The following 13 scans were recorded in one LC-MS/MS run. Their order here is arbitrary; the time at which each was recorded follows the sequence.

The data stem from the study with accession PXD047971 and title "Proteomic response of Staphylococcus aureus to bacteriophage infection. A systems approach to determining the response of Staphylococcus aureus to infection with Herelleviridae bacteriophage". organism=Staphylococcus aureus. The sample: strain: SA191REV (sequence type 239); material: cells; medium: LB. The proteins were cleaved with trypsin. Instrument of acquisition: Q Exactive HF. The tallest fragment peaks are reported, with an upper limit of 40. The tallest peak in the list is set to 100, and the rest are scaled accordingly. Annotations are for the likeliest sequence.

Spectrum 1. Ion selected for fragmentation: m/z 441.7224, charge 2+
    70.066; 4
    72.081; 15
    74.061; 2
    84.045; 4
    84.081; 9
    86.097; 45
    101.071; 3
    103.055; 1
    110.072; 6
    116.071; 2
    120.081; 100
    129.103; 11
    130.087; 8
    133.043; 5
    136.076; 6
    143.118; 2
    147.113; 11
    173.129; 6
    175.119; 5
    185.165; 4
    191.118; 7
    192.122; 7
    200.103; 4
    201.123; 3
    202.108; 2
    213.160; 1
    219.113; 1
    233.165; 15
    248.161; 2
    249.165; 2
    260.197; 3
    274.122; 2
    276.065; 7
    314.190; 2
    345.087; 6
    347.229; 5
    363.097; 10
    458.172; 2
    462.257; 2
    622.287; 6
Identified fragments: 147.113 y1 +K | 260.197 y2 +L | 347.229 y3 +S | 462.257 y4 +D | 622.287 y5 +C[Carbamidomethyl] | 129.103 y1-H2O | 130.087 y1-NH3 | 233.165 a2 | 173.129 internal SL-CO | 201.123 internal SL | 274.122 internal LC[Carbamidomethyl] | 276.065 internal C[Carbamidomethyl]D | 345.087 internal C[Carbamidomethyl]DS-H2O | 363.097 internal C[Carbamidomethyl]DS | 84.081 Imm-K-NH3 | 86.097 Imm-L/I | 120.081 Imm-F | 133.043 Imm-C(cam)
Top hit: FLC[Carbamidomethyl]DSLK - very strong, 99%
RT (min): 58.4

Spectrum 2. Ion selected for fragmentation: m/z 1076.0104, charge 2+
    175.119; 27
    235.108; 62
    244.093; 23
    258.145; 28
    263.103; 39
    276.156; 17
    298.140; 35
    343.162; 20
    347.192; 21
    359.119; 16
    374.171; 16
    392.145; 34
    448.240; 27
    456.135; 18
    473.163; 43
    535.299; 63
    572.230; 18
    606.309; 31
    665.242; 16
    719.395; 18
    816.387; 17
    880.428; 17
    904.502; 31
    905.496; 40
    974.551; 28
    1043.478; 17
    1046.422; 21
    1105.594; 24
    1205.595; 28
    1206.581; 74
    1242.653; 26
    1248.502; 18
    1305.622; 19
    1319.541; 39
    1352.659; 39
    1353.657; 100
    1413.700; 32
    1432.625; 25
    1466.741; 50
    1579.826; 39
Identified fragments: 276.156 y2 +EK | 347.192 y3 +A | 448.240 y4 +T | 606.309 y6 +SA | 719.395 y7 +L | 974.551 y10 +AAL | 1105.594 y11 +M | 1242.653 y12 +H | 263.103 b2 +DF | 392.145 b3 +E | 665.242 b6 +ADS | 1046.422 b9 +LMH | 1248.502 b11 +MA | 1319.541 b12 +A | 1432.625 b13 +L | 258.145 y2-H2O | 235.108 a2
Top hit: DFEADSLMHMAALLSATAEK - very strong, 99%
RT (min): 116.9

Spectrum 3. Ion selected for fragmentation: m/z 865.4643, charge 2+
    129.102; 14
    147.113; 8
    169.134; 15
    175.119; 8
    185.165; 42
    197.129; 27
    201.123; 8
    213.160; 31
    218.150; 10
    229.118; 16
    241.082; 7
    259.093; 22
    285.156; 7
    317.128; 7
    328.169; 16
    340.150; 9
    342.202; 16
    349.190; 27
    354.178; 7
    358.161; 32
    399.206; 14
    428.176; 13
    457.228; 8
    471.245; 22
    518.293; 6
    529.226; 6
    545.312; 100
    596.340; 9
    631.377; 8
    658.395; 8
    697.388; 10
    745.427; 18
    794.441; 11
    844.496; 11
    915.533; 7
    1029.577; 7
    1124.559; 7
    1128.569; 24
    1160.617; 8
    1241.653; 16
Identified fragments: 147.113 y1 +K | 218.150 y2 +A | 349.190 y3 +M | 545.312 y5 +PV | 658.395 y6 +I | 745.427 y7 +S | 844.496 y8 +V | 915.533 y9 +A | 1029.577 y10 +N | 1160.617 y11 +M | 213.160 b2 +IV | 342.202 b3 +E | 471.245 b4 +E | 129.102 y1-H2O | 201.123 y2-NH3 | 185.165 a2 | 169.134 internal PV-CO | 197.129 internal PV | 229.118 internal VE | 241.082 internal EE-H2O | 259.093 internal EE | 285.156 internal NAV | 317.128 internal MNA | 328.169 internal PVM | 340.150 internal VEE-H2O | 358.161 internal VEE | 399.206 internal PVMA | 457.228 internal VEEV
Top hit: IVEEVMNAVSIPVMAK - very strong, 99%
Probable second peptide in the scan: DGKPVVTPSQDMVLGNYYLTLER (3+), giving 175.119 y1 | 518.293 y4 | 596.340 b6 | 631.377 y5 | 697.388 b7 | 794.441 b8 | 1124.559 b11 | 1128.569 y9 | 1241.653 y10
RT (min): 95.5

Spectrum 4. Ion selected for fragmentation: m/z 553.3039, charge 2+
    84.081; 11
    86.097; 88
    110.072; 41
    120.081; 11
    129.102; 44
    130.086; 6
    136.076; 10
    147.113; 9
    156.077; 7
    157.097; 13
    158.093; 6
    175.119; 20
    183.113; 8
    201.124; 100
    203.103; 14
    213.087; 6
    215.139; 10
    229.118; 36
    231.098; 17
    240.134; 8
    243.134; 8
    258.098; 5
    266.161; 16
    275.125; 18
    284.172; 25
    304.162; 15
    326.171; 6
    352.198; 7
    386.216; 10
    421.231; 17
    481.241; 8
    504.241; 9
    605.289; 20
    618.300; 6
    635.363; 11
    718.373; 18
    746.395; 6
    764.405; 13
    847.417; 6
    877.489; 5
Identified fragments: 147.113 y1 +K | 284.172 y2 +H | 421.231 y3 +H | 635.363 y5 +TI | 764.405 y6 +E | 877.489 y7 +I | 229.118 b2 +DL | 129.102 y1-H2O | 130.086 y1-NH3 | 266.161 y2-H2O | 746.395 y6-H2O | 201.124 a2 | 203.103 internal ET-CO | 213.087 internal ET-H2O | 215.139 internal TI | 231.098 internal ET | 243.134 internal IE | 275.125 internal HH | 352.198 internal TIH | 481.241 internal ETIH | 84.081 Imm-K-NH3 | 86.097 Imm-L/I | 110.072 Imm-H
Top hit: DLIETIHHK - very strong, 99%
Probable second peptide in the scan: GVTELTAEER (2+), giving 157.097 b2 | 175.119 y1 | 304.162 y2 | 504.241 y4 | 605.289 y5 | 718.373 y6 | 847.417 y7
RT (min): 49.2

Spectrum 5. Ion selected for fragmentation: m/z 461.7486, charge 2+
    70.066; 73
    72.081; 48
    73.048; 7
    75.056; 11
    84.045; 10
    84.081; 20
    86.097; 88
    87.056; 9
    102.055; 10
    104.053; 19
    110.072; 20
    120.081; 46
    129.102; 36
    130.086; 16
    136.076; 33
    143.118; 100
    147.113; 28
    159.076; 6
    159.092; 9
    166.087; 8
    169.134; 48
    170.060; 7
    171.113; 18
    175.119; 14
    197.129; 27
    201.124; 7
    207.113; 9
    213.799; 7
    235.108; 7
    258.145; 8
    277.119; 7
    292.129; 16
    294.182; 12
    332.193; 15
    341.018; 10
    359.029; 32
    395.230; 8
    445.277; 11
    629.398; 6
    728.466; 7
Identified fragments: 147.113 y1 +K | 294.182 y2 +F | 395.230 y3 +T | 171.113 b2 +GI | 129.102 y1-H2O | 130.086 y1-NH3 | 143.118 a2 | 84.045 Imm-E-H2O | 84.081 Imm-K-NH3 | 86.097 Imm-L/I | 102.055 Imm-E | 120.081 Imm-F
Top hit: GIELDTFK - very strong, 99%
RT (min): 69.0

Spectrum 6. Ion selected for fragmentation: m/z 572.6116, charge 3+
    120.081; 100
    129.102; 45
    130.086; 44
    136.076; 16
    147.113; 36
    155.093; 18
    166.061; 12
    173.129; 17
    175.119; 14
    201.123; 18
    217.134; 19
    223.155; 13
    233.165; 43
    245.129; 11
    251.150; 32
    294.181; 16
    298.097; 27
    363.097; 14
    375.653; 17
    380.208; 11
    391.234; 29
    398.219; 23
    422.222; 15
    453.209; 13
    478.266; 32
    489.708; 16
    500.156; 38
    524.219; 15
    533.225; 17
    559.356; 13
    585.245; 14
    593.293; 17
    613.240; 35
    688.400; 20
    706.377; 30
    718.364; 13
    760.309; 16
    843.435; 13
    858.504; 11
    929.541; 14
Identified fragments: 147.113 y1 +K | 294.181 y2 +F | 391.234 y3 +P | 478.266 y4 +S | 593.293 y5 +D | 706.377 y6 +L | 843.435 y7 +H | 422.222 y7++ | 398.219 b3 +FIH | 760.309 b6 +C[Carbamidomethyl]SD | 129.102 y1-H2O | 130.086 y1-NH3 | 380.208 b3-H2O | 233.165 a2 | 217.134 internal PF-CO | 223.155 internal IH-CO | 245.129 internal PF | 251.150 internal IH | 298.097 internal HC[Carbamidomethyl] | 363.097 internal C[Carbamidomethyl]SD | 453.209 internal SDLH | 500.156 internal HC[Carbamidomethyl]SD | 120.081 Imm-F
Top hit: FIHC[Carbamidomethyl]SDLHLDSPFK - very strong, 99%
RT (min): 72.0

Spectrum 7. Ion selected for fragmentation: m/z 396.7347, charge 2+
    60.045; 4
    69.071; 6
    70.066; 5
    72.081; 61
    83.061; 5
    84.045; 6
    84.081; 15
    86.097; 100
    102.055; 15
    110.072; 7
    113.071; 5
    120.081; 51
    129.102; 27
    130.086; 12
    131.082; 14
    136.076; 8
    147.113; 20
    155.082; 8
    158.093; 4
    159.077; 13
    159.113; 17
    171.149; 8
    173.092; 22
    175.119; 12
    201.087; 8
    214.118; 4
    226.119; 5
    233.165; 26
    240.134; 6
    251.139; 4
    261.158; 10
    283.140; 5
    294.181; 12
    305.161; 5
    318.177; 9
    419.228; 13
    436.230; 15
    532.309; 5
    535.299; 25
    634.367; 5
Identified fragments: 147.113 y1 +K | 318.177 y3 +GN | 419.228 y4 +T | 261.158 b2 +IF | 532.309 b5 +ITG | 129.102 y1-H2O | 130.086 y1-NH3 | 233.165 a2 | 131.082 internal TG-CO | 159.077 internal TG | 84.081 Imm-K-NH3 | 86.097 Imm-L/I | 120.081 Imm-F
Top hit: IFITGNK - very strong, 99%
RT (min): 51.6

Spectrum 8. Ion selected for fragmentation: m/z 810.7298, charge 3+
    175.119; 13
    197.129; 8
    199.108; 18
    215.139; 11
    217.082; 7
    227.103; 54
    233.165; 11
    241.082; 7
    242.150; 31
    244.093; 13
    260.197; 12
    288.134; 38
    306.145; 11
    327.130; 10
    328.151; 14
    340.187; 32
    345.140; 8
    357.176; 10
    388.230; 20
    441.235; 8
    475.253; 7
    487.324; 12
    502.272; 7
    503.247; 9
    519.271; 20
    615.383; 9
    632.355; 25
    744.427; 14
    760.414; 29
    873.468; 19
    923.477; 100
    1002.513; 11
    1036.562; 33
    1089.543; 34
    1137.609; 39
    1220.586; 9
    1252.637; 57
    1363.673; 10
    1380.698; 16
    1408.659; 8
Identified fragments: 260.197 y2 +LK | 487.324 y4 +NL | 615.383 y5 +Q | 744.427 y6 +E | 873.468 y7 +E | 1002.513 y8 +E | 1089.543 y9 +S | 1220.586 y10 +M | 1408.659 y12 +ST | 306.145 b3 +GTF | 288.134 b3-H2O | 502.272 b5-H2O | 328.151 internal TPE | 340.187 internal PEI | 441.235 internal LTPE | 503.247 internal PEIY
Top hit: GTFLTPEIYSTMSEEEQNLLK - very strong, 99%
Probable second peptide in the scan: GALQDTIYQLMGGVR (2+), giving 175.119 y1 | 242.150 b3 | 388.230 y4 | 519.271 y5 | 632.355 y6 | 760.414 y7 | 923.477 y8 | 1036.562 y9 | 1137.609 y10 | 1252.637 y11 | 1380.698 y12
RT (min): 108.4

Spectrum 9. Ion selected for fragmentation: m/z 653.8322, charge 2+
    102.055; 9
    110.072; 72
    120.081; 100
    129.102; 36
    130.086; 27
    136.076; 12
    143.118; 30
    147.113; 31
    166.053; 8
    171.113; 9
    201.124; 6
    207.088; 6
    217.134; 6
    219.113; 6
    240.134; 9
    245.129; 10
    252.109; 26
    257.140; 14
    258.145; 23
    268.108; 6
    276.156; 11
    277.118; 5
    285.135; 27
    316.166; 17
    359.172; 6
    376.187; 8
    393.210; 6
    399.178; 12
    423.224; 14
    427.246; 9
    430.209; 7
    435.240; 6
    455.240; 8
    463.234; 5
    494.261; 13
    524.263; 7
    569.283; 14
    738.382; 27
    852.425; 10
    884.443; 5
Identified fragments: 147.113 y1 +K | 276.156 y2 +E | 423.224 y3 +F | 494.261 y4 +A | 738.382 y6 +PF | 852.425 y7 +N | 171.113 b2 +GI | 455.240 b4 +FH | 569.283 b5 +N | 884.443 b8 +PFA | 129.102 y1-H2O | 130.086 y1-NH3 | 258.145 y2-H2O | 143.118 a2 | 427.246 a4 | 217.134 internal PF-CO | 219.113 internal FA | 245.129 internal PF | 252.109 internal HN | 257.140 internal FH-CO | 277.118 internal FE | 285.135 internal FH | 316.166 internal PFA | 359.172 internal NPF | 399.178 internal FHN | 430.209 internal NPFA | 463.234 internal PFAF | 102.055 Imm-E | 110.072 Imm-H | 120.081 Imm-F
Top hit: GIFHNPFAFEK - very strong, 99%
RT (min): 80.4

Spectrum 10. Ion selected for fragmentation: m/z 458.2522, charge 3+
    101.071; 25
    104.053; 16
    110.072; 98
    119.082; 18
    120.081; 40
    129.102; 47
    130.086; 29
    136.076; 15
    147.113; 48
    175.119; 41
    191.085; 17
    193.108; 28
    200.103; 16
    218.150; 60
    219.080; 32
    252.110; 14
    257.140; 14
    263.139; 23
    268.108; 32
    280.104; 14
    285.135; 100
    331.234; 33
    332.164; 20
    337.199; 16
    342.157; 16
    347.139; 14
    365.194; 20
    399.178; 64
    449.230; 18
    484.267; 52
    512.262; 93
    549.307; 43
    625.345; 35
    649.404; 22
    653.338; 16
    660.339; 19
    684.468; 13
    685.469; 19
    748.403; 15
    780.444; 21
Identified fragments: 147.113 y1 +K | 218.150 y2 +A | 331.234 y3 +L | 549.307 y5 +SM | 748.403 y7 +AQ | 285.135 b2 +FH | 342.157 b3 +G | 399.178 b4 +G | 512.262 b5 +I | 625.345 b6 +I | 129.102 y1-H2O | 130.086 y1-NH3 | 660.339 y6-NH3 | 191.085 b4-H2O++ | 257.140 a2 | 484.267 a5 | 200.103 internal AQ | 219.080 internal SM | 252.110 internal HGG | 332.164 internal SML | 347.139 internal QSM | 365.194 internal HGGI | 101.071 Imm-Q | 104.053 Imm-M | 110.072 Imm-H | 120.081 Imm-F
Top hit: FHGGIIAQSMLAK - very strong, 99%
RT (min): 67.7

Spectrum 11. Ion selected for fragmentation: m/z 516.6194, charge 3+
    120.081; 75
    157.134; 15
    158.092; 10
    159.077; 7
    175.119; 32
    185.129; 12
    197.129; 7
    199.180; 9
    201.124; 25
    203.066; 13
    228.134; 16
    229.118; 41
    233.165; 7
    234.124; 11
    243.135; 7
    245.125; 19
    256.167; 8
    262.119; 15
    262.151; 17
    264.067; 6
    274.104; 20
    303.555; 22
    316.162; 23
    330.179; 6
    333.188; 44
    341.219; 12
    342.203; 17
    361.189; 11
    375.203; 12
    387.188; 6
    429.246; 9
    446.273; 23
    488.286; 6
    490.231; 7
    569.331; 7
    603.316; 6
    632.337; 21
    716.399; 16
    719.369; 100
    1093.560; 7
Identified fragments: 175.119 y1 +R | 262.151 y2 +S | 333.188 y3 +A | 446.273 y4 +I | 632.337 y6 +DA | 719.369 y7 +S | 1093.560 y10 +NFI | 229.118 b2 +VE | 342.203 b3 +L | 569.331 b5 +LN | 716.399 b6 +F | 158.092 y1-NH3 | 245.125 y2-NH3 | 316.162 y3-NH3 | 429.246 y4-NH3 | 201.124 a2 | 157.134 internal AI-CO | 159.077 internal AS | 185.129 internal AI | 203.066 internal SD | 228.134 internal LN | 234.124 internal NF-CO | 243.135 internal EL | 256.167 internal AIA | 262.119 internal NF | 274.104 internal SDA | 341.219 internal LLN | 375.203 internal LNF | 387.188 internal ISDA | 488.286 internal LLNF | 120.081 Imm-F
Top hit: VELLNFISDAIASR - very strong, 99%
RT (min): 115.3

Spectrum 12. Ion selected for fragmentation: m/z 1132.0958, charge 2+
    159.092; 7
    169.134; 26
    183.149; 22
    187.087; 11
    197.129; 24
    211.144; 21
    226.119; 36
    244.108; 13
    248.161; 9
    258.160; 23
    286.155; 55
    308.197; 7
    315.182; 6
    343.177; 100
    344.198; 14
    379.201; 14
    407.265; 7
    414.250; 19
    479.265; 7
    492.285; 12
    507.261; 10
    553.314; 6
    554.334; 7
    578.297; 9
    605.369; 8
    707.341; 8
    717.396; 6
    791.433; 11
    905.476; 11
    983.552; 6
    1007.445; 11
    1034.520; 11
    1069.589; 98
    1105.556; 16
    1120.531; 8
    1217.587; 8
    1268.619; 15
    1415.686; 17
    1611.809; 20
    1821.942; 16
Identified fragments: 248.161 y2 +TK | 379.201 y3 +M | 492.285 y4 +I | 605.369 y5 +I | 791.433 y7 +GE | 905.476 y8 +N | 1034.520 y9 +E | 1105.556 y10 +A | 1268.619 y11 +Y | 1415.686 y12 +F | 1611.809 y14 +PV | 1821.942 y16 +PL | 286.155 b2 +VW | 343.177 b3 +G | 258.160 a2 | 315.182 a3 | 169.134 internal VP-CO | 183.149 internal PL-CO | 197.129 internal VP | 211.144 internal PL | 244.108 internal WG | 308.197 internal PLP | 344.198 internal PVF | 407.265 internal VPLP | 507.261 internal PVFY | 554.334 internal PLPVF | 578.297 internal PVFYA | 707.341 internal PVFYAE | 717.396 internal PLPVFY | 159.092 Imm-W
Top hit: VWGVPLPVFYAENGEIIMTK - very strong, 99%
RT (min): 119.2

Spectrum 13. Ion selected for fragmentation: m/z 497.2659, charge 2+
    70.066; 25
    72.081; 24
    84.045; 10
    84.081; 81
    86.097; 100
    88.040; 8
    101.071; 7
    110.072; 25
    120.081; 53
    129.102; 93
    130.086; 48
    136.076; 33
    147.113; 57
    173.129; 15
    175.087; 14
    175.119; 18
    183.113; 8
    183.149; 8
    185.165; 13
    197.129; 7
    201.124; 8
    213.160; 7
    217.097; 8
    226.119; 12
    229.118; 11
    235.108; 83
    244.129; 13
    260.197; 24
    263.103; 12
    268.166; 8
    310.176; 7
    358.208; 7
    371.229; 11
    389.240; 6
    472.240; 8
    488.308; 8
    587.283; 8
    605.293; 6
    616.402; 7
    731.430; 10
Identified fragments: 147.113 y1 +K | 260.197 y2 +I | 389.240 y3 +E | 488.308 y4 +V | 616.402 y5 +K | 731.430 y6 +D | 263.103 b2 +DF | 605.293 b5 +DKV | 129.102 y1-H2O | 130.086 y1-NH3 | 371.229 y3-H2O | 587.283 b5-H2O | 88.040 a1 | 235.108 a2 | 201.124 internal VE-CO | 229.118 internal VE | 244.129 internal DK | 472.240 internal DKVE | 72.081 Imm-V | 84.045 Imm-E-H2O | 84.081 Imm-K-NH3 | 86.097 Imm-L/I | 120.081 Imm-F
Top hit: DFDKVEIK - very strong, 99%
RT (min): 52.6